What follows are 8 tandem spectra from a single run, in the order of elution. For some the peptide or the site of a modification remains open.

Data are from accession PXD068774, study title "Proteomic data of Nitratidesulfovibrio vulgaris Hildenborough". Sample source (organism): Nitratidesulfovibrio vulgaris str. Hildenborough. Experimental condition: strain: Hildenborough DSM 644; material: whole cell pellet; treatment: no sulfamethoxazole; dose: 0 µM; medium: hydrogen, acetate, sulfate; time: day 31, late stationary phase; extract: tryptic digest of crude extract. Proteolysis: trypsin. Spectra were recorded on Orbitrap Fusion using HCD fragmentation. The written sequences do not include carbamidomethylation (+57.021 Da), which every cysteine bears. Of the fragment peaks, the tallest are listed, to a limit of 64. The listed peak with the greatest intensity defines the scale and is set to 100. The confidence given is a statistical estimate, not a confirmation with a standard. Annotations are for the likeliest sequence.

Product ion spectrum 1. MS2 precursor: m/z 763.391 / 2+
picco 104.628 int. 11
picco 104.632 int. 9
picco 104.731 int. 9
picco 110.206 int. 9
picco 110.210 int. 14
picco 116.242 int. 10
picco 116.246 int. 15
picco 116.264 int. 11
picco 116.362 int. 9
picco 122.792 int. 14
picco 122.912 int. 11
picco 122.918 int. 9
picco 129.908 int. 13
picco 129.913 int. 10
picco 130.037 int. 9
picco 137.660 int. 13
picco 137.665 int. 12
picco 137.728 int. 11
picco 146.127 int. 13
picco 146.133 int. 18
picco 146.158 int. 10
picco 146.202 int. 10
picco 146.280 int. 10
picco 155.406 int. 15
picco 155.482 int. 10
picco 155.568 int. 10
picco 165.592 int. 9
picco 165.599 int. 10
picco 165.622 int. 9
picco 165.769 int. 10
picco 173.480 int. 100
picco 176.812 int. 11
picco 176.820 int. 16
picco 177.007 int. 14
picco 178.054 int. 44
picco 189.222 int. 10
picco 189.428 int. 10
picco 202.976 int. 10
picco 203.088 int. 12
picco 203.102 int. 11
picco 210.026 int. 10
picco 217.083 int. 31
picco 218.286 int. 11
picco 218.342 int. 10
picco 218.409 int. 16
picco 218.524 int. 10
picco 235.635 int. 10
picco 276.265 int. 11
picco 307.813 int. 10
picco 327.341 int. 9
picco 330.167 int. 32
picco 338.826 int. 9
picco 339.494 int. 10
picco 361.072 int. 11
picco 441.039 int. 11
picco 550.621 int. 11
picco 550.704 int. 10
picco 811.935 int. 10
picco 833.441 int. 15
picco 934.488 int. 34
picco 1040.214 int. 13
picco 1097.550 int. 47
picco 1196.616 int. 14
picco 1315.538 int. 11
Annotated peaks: 833.441 y9, 934.488 y10, 1097.550 y11, 1196.616 y12, 217.083 b2, 330.167 b3
Assignment: SEIVYTAGTSSSPVK (0.90)

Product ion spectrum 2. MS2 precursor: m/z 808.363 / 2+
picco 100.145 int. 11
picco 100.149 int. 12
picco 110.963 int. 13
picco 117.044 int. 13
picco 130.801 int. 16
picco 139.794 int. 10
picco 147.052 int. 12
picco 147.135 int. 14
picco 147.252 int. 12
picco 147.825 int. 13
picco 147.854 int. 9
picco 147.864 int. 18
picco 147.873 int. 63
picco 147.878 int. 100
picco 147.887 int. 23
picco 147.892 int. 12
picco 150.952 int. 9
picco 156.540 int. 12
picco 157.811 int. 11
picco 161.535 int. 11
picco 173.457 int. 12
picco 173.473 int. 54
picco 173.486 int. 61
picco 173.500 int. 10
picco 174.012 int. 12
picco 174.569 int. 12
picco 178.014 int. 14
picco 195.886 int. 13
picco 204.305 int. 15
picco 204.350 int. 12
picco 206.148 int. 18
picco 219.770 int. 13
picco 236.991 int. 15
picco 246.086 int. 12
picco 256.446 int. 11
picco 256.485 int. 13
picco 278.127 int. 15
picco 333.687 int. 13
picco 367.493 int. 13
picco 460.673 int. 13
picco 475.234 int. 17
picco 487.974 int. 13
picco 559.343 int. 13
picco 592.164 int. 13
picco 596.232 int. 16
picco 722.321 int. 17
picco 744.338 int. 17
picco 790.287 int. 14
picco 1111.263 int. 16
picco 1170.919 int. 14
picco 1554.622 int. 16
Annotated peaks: 475.234 y4, 744.338 y7
Assignment: QIGLGDAGCPGDPACK (0.60)

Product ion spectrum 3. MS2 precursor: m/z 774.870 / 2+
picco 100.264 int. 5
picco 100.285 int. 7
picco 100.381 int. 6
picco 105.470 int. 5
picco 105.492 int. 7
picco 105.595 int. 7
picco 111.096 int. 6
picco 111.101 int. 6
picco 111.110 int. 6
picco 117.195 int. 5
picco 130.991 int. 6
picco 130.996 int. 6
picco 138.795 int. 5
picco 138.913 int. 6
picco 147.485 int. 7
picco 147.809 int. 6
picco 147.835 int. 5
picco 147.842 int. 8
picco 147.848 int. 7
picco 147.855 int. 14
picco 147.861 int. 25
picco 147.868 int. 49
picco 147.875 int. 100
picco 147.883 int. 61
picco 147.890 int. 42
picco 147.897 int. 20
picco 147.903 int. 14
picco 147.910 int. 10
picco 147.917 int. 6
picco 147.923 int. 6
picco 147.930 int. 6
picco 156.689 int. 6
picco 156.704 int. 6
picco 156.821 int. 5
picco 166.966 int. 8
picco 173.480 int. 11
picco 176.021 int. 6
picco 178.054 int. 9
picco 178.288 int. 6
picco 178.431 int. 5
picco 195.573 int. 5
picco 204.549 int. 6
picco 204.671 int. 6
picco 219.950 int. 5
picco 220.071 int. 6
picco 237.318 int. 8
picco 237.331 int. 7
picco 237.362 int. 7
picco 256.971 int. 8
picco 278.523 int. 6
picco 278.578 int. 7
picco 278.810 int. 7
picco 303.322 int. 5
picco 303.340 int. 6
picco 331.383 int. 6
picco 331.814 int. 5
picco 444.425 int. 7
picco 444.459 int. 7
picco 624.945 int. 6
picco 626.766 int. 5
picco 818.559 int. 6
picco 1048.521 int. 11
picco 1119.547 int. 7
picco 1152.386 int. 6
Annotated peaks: 1048.521 y9, 1119.547 y10
Assignment: EASAAASAQLEDMVR (0.60)

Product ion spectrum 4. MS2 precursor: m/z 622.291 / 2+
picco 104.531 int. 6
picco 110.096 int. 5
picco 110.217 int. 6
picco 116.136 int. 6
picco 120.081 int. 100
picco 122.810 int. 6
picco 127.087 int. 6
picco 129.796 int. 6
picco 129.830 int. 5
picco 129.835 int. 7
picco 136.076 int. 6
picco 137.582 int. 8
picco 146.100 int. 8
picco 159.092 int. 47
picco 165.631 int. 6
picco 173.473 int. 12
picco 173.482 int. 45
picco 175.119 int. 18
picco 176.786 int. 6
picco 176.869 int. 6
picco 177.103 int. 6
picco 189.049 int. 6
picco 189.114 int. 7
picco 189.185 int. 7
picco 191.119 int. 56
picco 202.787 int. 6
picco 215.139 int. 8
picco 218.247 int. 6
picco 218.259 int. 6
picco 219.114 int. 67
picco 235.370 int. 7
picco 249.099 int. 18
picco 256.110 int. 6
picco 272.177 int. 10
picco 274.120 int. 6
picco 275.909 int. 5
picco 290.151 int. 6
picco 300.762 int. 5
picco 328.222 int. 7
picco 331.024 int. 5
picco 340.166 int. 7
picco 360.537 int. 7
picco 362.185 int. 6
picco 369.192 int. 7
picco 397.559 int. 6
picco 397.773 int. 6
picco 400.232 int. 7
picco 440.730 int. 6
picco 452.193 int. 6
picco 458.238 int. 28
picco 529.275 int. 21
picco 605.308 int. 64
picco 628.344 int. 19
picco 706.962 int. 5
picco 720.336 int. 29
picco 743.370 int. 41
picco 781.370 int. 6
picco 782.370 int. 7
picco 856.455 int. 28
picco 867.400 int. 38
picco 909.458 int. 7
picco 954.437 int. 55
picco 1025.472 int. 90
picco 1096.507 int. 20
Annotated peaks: 175.119 y1, 458.238 y4, 605.308 y5, 720.336 y6, 867.400 y7, 954.437 y8, 1025.472 y9, 1096.507 y10, 219.114 b2, 290.151 b3, 191.119 a2, 120.081 imm(F)
Assignment: FAASFDFGPER (0.99)

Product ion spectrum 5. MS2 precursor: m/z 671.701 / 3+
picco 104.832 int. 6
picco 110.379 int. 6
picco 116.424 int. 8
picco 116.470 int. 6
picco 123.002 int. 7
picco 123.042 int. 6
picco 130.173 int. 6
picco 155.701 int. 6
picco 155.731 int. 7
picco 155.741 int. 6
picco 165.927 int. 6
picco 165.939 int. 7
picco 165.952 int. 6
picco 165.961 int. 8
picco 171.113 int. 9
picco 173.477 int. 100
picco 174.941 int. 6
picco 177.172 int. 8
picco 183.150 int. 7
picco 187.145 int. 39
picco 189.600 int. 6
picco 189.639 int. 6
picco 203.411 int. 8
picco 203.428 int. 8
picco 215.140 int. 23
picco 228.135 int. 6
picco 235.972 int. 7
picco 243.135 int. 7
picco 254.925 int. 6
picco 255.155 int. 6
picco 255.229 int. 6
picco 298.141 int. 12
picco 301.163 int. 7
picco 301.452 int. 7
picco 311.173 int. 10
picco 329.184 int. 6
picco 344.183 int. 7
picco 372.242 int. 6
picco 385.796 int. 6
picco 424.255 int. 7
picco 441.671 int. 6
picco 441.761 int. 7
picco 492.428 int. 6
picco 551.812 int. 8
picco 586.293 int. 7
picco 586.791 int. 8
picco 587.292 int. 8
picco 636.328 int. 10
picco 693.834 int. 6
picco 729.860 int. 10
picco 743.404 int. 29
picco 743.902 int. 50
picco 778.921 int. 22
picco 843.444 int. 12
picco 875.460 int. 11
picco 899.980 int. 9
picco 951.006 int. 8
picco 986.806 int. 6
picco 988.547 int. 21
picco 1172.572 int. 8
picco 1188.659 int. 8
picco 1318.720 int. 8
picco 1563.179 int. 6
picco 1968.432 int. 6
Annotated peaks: 875.460 y7, 988.547 y8, 1188.659 y10, 743.404 y13++, 778.921 y14++, 843.444 y15++, 899.980 y16++, 215.140 b2, 187.145 a2, 298.141 int. EAP, 311.173 int. LTN-H2O, 329.184 int. LTN, 344.183 int. TLE, 743.902 y13++ isotope
Assignment: ITLEAPAESLLTNEEVRK (0.90)

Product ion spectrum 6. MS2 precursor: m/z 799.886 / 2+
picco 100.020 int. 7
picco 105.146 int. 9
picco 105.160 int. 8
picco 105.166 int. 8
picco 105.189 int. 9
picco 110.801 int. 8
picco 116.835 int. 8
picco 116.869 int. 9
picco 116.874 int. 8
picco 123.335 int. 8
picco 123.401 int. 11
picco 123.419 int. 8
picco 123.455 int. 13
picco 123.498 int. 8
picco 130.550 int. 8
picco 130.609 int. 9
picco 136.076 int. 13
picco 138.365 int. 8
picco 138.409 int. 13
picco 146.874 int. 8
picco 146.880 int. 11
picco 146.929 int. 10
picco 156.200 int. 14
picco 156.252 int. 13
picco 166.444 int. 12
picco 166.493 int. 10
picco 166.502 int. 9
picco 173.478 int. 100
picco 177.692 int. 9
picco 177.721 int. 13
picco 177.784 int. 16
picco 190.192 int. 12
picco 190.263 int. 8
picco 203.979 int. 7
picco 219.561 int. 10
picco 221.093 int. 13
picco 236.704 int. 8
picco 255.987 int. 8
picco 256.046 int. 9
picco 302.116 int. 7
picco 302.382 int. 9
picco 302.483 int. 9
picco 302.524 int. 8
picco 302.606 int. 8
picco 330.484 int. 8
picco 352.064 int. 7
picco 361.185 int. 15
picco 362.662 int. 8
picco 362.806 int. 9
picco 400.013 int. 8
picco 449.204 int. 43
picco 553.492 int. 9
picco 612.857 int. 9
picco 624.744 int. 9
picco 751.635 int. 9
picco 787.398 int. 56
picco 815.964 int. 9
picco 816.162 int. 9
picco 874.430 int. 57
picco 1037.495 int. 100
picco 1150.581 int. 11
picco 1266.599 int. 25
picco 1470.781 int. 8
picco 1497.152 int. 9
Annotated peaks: 361.185 y3, 787.398 y7, 874.430 y8, 1037.495 y9, 1150.581 y10, 221.093 b2, 449.204 b4, 136.076 imm(Y)
Assignment: YGLDIYSPLTDEGR (0.90)

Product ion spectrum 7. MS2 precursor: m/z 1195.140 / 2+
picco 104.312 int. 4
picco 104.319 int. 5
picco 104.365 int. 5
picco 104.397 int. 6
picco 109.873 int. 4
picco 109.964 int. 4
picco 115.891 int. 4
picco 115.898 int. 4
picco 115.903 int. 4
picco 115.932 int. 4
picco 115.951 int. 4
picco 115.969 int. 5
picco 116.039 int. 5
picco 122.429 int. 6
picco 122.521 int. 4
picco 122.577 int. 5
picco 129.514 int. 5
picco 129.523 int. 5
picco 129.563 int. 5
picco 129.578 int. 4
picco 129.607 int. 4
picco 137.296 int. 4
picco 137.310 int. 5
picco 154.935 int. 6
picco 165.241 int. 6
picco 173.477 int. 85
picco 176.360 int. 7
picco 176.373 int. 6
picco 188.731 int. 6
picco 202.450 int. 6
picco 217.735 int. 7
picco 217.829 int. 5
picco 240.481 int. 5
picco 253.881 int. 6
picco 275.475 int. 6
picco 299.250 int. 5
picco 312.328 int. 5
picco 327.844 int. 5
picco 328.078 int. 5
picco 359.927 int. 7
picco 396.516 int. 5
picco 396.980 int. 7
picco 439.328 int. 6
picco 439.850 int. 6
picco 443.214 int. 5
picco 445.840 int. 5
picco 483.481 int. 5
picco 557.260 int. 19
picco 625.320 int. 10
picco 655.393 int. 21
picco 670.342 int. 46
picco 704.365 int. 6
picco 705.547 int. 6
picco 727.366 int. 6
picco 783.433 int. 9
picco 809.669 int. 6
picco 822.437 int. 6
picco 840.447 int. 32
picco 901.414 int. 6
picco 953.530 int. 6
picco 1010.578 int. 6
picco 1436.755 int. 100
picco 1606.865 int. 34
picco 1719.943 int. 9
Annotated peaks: 655.393 y6, 1010.578 y9, 1436.755 y13, 1606.865 y15, 1719.943 y16, 557.260 b6, 670.342 b7, 783.433 b8, 840.447 b9, 953.530 b10, 822.437 b9-H2O, 443.214 int. EEAL
Assignment: GAVEEALIGIPVDDIQNPVNVAR (0.90)

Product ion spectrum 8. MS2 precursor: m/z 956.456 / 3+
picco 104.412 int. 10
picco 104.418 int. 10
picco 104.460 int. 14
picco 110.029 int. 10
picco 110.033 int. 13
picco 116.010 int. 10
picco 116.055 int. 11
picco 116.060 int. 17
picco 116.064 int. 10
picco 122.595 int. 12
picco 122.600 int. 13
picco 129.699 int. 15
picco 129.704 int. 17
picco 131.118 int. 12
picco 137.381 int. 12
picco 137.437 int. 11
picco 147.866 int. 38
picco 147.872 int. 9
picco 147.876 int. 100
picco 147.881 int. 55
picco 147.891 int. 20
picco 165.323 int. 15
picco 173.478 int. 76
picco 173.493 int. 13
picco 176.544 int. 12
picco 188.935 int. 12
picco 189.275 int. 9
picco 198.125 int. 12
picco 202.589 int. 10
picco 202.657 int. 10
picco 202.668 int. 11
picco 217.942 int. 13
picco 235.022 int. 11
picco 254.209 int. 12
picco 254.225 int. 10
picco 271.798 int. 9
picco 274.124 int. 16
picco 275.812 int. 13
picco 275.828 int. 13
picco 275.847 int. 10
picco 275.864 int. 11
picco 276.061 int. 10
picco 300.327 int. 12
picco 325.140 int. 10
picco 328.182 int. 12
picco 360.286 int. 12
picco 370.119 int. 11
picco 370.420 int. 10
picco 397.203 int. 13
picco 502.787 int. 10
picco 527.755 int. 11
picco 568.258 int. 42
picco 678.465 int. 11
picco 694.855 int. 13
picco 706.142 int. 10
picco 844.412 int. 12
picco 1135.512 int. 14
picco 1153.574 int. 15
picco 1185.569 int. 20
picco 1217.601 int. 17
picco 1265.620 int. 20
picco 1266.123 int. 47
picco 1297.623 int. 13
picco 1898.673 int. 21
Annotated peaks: 1135.512 y10, 568.258 y10++, 1297.623 y24++, 274.124 b2, 1265.620 y24-CH4SO++, 1266.123 y24-CH4SO++ isotope
Assignment: ICPQGAITARPYADFAPM[+15.9949]GGTCIPMR (0.40); alternatively ICPQGAITARPYADFAPMGGTCIPM[+15.9949]R (0.20)